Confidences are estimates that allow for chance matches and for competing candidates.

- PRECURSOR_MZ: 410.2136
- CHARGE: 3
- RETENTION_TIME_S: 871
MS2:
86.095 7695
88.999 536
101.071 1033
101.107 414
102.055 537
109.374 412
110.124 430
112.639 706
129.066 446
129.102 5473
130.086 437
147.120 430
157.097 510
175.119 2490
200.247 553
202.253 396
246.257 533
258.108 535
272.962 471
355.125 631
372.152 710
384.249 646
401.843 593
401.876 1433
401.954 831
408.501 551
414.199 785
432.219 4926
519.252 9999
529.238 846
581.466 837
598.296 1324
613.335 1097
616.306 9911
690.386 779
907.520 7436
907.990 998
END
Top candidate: IKQENPSEQR - 0.90
Formula: C50H85N17O19 | Error: -1.5 ppm | Matched intensity: 59% | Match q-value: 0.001 | Protein's organism: Schistosoma mansoni | Measured neutral mass: 1227.619 Da | Residues the ladder does not order: I1-N5, E8-Q9
Ions assigned:
86.095 → imm. L/I
101.071 → imm. Q
101.107 → imm. K
102.055 → imm. E
175.119 → y1
258.108 → int QE
372.152 → int QEN
432.219 → y3
519.252 → y4
598.296 → y5-H2O
613.335 → b5
616.306 → y5

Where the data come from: In terms of species, the sample is from Schistosoma mansoni. Recorded for this sample: material: esophageal fragment; time: adult, 45 days after mouse infection. Protease: trypsin.